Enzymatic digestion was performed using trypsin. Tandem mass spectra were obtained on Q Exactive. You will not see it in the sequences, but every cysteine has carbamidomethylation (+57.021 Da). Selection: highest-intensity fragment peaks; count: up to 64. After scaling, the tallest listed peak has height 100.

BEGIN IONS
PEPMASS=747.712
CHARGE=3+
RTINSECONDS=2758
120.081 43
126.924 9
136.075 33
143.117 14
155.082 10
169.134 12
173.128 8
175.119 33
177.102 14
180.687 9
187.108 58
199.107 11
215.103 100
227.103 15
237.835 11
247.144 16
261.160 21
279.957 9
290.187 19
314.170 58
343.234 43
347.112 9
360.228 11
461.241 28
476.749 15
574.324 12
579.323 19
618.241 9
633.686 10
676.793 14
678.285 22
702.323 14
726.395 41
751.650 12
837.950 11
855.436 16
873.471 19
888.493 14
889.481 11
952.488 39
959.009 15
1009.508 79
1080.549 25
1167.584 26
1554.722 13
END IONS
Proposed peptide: DVVFLIDGSQSAGPEFQYIR
Confidence: 99%
Molecular formula: C102H153N25O32 | Monoisotopic mass: 2240.1113 Da | Matched intensity: 70% | Cleavages seen: 13 of 19 | Stretches of unproven order: D1-V2, D7-Q10, Q17-I19
Peaks accounted for:
120.08 → immonium F
136.08 → immonium Y
155.08 → internal-GP
175.12 → y1
187.11 → a2
199.11 → internal-PE-28
215.10 → b2
227.10 → internal-PE
247.14 → internal-VF
261.16 → internal-FL
314.17 → b3
360.23 → internal-VFL
461.24 → b4
476.75 → y7(2+)
574.32 → b5
579.32 → y4
726.40 → y5
855.44 → y6
952.49 → y7
1009.51 → y8
1080.55 → y9
1167.58 → y10
1554.72 → y14